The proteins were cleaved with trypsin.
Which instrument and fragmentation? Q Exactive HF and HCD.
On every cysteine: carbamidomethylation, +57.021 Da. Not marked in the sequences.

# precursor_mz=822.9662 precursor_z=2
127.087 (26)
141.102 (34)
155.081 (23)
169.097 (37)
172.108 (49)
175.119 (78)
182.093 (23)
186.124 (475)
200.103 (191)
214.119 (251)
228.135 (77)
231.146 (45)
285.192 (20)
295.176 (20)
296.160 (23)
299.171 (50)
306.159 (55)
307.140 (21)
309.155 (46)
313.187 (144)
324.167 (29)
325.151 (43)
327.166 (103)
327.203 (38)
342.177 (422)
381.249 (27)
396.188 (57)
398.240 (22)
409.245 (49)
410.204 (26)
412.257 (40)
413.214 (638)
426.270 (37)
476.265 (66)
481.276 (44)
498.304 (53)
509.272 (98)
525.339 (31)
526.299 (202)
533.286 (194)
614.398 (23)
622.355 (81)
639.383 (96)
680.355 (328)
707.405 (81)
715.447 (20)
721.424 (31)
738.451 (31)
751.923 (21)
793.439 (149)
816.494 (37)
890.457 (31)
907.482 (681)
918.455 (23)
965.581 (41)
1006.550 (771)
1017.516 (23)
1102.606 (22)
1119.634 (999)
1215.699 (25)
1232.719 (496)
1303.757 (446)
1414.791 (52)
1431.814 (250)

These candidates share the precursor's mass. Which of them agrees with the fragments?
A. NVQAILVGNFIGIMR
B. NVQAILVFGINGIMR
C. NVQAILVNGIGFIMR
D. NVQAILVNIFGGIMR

D: NVQAILVNIFGGIMR. b and y ions matched: 15 for A, 15 for B, 15 for C and 19 for D.

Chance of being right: 0.99
Interpreted peaks: 175.119: y1 +R | 306.159: y2 +M | 476.265: y4 +GI | 533.286: y5 +G | 680.355: y6 +F | 793.439: y7 +I | 907.482: y8 +N | 1006.550: y9 +V | 1119.634: y10 +L | 1232.719: y11 +I | 1303.757: y12 +A | 1431.814: y13 +Q | 214.119: b2 +NV | 342.177: b3 +Q | 413.214: b4 +A | 526.299: b5 +I | 639.383: b6 +L | 738.451: b7 +V | 965.581: b9 +NI | 890.457: y8-NH3 | 1102.606: y10-NH3 | 1215.699: y11-NH3 | 1414.791: y13-NH3 | 324.167: b3-H2O | 325.151: b3-NH3 | 396.188: b4-NH3 | 509.272: b5-NH3 | 622.355: b6-NH3 | 721.424: b7-NH3 | 186.124: a2 | 498.304: a5 | 172.108: internal QA-CO | 200.103: internal QA | 228.135: internal VQ | 299.171: internal VQA | 313.187: internal QAI | 327.203: internal LVN | 412.257: internal VQAI | 426.270: internal QAIL